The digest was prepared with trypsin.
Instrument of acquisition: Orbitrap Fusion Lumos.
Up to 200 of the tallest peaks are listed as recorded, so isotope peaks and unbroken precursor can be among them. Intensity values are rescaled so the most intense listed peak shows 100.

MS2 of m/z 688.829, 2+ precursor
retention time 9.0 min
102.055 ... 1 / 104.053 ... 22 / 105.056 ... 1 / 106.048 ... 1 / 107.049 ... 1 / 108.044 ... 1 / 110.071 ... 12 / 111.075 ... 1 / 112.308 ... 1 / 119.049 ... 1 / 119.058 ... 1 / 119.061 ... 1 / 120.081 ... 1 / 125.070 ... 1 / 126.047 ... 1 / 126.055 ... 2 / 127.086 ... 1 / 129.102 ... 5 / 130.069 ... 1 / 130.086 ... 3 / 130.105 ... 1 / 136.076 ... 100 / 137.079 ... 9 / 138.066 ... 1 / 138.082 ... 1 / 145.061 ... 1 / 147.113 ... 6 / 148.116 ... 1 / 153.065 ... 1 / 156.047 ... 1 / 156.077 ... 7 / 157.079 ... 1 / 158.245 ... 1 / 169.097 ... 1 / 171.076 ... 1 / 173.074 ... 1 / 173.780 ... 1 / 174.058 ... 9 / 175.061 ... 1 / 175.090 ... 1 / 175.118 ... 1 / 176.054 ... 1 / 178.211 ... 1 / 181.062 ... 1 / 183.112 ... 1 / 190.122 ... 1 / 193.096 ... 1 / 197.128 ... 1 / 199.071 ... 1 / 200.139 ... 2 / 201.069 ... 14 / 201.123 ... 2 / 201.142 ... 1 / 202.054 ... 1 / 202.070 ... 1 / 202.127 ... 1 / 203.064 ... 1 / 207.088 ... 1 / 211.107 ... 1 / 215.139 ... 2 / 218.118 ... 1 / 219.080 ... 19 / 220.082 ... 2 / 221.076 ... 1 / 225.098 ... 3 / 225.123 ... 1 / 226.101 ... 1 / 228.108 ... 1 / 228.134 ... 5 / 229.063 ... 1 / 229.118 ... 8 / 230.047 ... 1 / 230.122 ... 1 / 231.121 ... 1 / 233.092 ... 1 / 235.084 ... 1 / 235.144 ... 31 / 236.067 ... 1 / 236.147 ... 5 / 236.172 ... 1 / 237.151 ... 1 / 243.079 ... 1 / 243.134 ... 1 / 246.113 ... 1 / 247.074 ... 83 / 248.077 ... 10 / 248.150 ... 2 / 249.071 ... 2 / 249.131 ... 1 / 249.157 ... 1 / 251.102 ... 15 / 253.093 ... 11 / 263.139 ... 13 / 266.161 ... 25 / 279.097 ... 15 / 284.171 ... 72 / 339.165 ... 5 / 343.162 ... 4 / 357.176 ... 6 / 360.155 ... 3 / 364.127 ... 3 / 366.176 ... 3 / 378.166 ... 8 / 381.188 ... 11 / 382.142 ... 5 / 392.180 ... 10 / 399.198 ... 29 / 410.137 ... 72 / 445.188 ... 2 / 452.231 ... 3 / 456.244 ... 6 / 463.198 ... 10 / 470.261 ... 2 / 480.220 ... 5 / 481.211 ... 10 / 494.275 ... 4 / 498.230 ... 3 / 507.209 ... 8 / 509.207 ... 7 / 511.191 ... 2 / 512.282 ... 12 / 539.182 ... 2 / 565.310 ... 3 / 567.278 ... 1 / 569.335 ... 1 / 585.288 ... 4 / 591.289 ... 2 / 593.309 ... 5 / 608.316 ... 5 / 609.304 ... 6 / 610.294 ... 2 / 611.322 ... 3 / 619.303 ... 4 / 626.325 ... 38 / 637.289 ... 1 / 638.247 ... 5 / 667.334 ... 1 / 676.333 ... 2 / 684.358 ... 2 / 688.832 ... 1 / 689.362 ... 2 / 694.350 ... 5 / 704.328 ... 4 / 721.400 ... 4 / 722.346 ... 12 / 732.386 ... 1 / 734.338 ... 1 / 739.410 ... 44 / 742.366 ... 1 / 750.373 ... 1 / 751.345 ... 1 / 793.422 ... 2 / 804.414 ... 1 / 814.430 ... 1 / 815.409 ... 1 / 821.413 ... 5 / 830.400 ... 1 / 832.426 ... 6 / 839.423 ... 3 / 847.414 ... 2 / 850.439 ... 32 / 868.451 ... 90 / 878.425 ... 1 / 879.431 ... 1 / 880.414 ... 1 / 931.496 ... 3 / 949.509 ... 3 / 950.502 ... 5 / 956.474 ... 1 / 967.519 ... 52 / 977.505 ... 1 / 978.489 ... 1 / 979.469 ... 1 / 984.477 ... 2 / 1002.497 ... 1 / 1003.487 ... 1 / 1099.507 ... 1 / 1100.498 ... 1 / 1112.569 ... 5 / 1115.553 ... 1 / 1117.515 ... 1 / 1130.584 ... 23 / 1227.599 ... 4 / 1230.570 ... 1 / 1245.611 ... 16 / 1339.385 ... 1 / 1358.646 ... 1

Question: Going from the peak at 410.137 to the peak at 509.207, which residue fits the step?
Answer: Peak-to-peak difference 99.070; matches valine (V), residue mass 99.068.

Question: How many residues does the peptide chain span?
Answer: Number of residues: 11.

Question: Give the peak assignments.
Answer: 147.113 is y1, 284.171 is y2, 399.198 is y3, 512.282 is y4, 626.325 is y5, 739.410 is y6, 868.451 is y7, 967.519 is y8, 1130.584 is y9, 1245.611 is y10, 247.074 is b2, 410.137 is b3, 509.207 is b4, 638.247 is b5, 129.102 is y1-H2O, 130.086 is y1-NH3, 266.161 is y2-H2O, 381.188 is y3-H2O, 494.275 is y4-H2O, 608.316 is y5-H2O, 609.304 is y5-NH3, 721.400 is y6-H2O, 850.439 is y7-H2O, 949.509 is y8-H2O, 1112.569 is y9-H2O, 1227.599 is y10-H2O, 229.063 is b2-H2O, 219.080 is a2, 382.142 is a3, 481.211 is a4, 688.832 is precursor++, 200.139 is IN-CO internal, 201.123 is VE-CO internal, 211.107 is VE-H2O internal, 215.139 is EI-CO internal, 225.098 is DH-CO internal, 225.123 is EI-H2O internal, 228.134 is IN internal, 229.118 is VE internal, 235.144 is YV-CO internal, 243.134 is EI internal, 251.102 is DY-CO internal, 253.093 is DH internal, 263.139 is YV internal, 279.097 is DY internal, 339.165 is EIN-H2O internal, 343.162 is NID internal, 357.176 is EIN internal, 366.176 is IDH internal, 378.166 is DYV internal, 392.180 is YVE internal, 456.244 is VEIN internal, 470.261 is EINI internal, 480.220 is NIDH internal, 507.209 is DYVE internal, 102.055 is imm(E), 104.053 is imm(M), 110.071 is imm(H), 136.076 is imm(Y), 105.056 is imm(M) isotope, 111.075 is imm(H) isotope, 130.105 is y1-H2O isotope, 137.079 is imm(Y) isotope, 138.082 is imm(Y) 2nd isotope, 148.116 is y1 isotope, 201.142 is IN-CO internal isotope, 220.082 is a2 isotope, 226.101 is DH-CO internal isotope, 230.122 is VE internal isotope, 236.147 is YV-CO internal isotope, 237.151 is YV-CO internal 2nd isotope, 248.077 is b2 isotope

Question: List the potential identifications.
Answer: MDYVEINIDHK (prob. 99%)

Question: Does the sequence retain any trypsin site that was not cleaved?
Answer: It has none.

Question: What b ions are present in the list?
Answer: b2, b3, b4 and b5.

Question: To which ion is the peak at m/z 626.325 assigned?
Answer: m/z 626.325 is y5: the last 5 residues (NIDHK), charge 1+.